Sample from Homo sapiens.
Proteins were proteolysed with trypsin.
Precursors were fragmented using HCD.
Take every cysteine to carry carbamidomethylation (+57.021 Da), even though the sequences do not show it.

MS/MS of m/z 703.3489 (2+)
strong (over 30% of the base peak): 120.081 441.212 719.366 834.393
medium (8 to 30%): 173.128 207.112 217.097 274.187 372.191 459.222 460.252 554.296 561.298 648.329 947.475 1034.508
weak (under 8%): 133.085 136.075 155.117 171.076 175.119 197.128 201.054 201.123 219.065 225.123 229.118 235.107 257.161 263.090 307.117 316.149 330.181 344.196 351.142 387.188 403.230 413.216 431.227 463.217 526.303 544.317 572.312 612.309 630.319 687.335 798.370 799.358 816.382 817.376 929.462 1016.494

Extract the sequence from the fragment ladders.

The precursor ion (m/z 703.3489, charge 2+) has a neutral mass of 1404.683 Da.

Reading from the C-terminal end, the y series starts at water plus a proton (19.018):
y1 175.119: +156.101 = R
y2 274.187: +99.068 = V
y3 403.230: +129.043 = E
y4 460.252: +57.022 = G
y5 561.298: +101.046 = T
y6 648.329: +87.031 = S
y7 719.366: +71.037 = A
y8 834.393: +115.027 = D
y9 947.475: +113.082 = L/I
y10 1034.508: +87.033 = S
Beyond the last y ion, up to the whole peptide (MH+): 371.18 = an unassigned stretch

b ions, from the N-terminus, starting at a proton (1.007):
b(n) 225.123: +224.116 = an unassigned stretch
b(n) 372.191: +147.068 = F
b(n) 459.222: +87.031 = S
b(n) 572.312: +113.090 = L/I
b(n) 687.335: +115.023 = D

These steps get as far as {224.116}FSLDASTGEVR, leaving the gaps open. Mass does not tell L from I, so L stands for either.

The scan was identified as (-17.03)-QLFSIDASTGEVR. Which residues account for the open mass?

Gap 224.116 -> (-17.03)-QL (224.116)
Calculated mass 1404.689 Da; observed 1404.683 Da.

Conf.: very high, 99%
Peak identities:
y8	834.393
b4-H2O	441.212
Imm-F	120.081
y7	719.366
y6	648.329
y9	947.475
b4	459.222
int. FS-H2O	217.097
b3	372.191
y2	274.187
y5	561.298
y10	1034.508
b2-H2O	207.112
y4	460.252
b5-H2O	554.296
int. SI-CO	173.128
y8-H2O	816.382
y1	175.119
int. SID	316.149
a4	431.227
int. FS	235.107
int. FSID	463.217
int. SI	201.123
a3	344.196
b6	687.335
a2	197.128
y10-H2O	1016.494
b2	225.123
b5	572.312
y9-H2O	929.462
int. ID	229.118
y3	403.230
int. SIDA	387.188
y6-H2O	630.319
y2-NH3	257.161